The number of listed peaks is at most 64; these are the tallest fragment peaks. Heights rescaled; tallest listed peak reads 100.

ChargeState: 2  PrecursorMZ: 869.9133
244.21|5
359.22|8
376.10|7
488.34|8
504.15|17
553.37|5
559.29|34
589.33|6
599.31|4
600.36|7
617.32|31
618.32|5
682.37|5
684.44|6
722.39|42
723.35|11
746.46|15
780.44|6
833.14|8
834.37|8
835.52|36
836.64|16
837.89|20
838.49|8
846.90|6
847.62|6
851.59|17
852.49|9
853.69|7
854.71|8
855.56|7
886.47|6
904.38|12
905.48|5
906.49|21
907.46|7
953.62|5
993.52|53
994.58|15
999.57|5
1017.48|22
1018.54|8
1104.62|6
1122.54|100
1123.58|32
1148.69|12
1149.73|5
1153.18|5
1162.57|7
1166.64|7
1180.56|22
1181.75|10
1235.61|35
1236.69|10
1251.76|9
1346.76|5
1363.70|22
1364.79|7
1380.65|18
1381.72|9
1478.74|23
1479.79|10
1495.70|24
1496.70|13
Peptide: M[+15.9949]LDQIESALYAEDPK
Match probability: 0.99
Molecular formula: C75H119N17O28S
Explained intensity: 83%
Bonds covered: 12 of 14
Residues the ladder does not order: M1-L2, P14-K15
Matched peaks: y2+ = 244.21, y3+ = 359.22, b3+ = 376.10, y4+ = 488.34, b4+ = 504.15, y5+ = 559.29, a5+ = 589.33, b5-H2O+ = 599.31, b5-NH3+ = 600.36, b5+ = 617.32, y12++ = 682.37, y6+ = 722.39, y6+ 13C = 723.35, b6+ = 746.46, y7+ = 835.52, y7+ 13C = 836.64, b8-H2O+ = 886.47, b8+ = 904.38, b8+ 13C = 905.48, y8+ = 906.49, y8+ 13C = 907.46, y9+ = 993.52, y9+ 13C = 994.58, b9-H2O+ = 999.57, b9+ = 1017.48, b9+ 13C = 1018.54, y10-H2O+ = 1104.62, y10+ = 1122.54, y10+ 13C = 1123.58, b10-H2O+ = 1162.57, b10+ = 1180.56, b10+ 13C = 1181.75, y11+ = 1235.61, y11+ 13C = 1236.69, b11+ = 1251.76, y12-NH3+ = 1346.76, y12+ = 1363.70, y12+ 13C = 1364.79, b12+ = 1380.65, b12+ 13C = 1381.72, y13+ = 1478.74, y13+ 13C = 1479.79, b13+ = 1495.70, b13+ 13C = 1496.70

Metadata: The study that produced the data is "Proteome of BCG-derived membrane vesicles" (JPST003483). Taxon: Mycobacterium tuberculosis variant bovis BCG. The sample: strain: BCG; material: membrane vesicles; extract: SDS-PAGE in-gel tryptic digest. Digest: trypsin. The instrument used was LTQ Orbitrap Velos Pro. MS2 resolution: low (0.5 m/z tolerance).